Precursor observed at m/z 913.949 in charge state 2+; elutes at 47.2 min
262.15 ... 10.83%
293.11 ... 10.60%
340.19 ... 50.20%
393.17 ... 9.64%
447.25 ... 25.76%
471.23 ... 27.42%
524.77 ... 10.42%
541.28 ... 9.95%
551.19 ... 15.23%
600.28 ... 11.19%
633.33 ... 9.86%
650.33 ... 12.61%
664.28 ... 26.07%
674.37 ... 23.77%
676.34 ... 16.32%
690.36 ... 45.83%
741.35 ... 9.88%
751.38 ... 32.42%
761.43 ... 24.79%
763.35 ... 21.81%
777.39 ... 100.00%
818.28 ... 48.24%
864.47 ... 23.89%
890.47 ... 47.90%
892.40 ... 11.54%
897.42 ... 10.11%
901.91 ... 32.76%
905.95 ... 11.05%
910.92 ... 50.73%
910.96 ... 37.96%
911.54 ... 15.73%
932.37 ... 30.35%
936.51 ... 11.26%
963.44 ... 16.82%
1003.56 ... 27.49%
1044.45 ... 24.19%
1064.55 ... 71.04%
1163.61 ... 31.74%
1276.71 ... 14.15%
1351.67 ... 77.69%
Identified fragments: 650.33 -> y6, 751.38 -> y7, 864.47 -> y8, 1064.55 -> y10, 1163.61 -> y11, 1276.71 -> y12, 293.11 -> b2, 551.19 -> b4, 664.28 -> b5, 763.35 -> b6, 892.40 -> b7, 963.44 -> b8
What it could be:
#1 YEEELVEAITTATTEK	0.99
Monoisotopic mass: 1825.8833 Da
Matched intensity: 26%
Backbone bonds with an ion: 8 of 15
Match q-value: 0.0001
Neutral mass: 1825.883 Da
Residues the ladder does not order: Y1-E2, T11-K16

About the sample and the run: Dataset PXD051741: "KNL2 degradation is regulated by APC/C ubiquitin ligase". The sample originates from Arabidopsis thaliana. Sample details: extract: IgG bead affinity purification, in-gel tryptic digest. enzyme=trypsin. The mass spectrometer was maXis.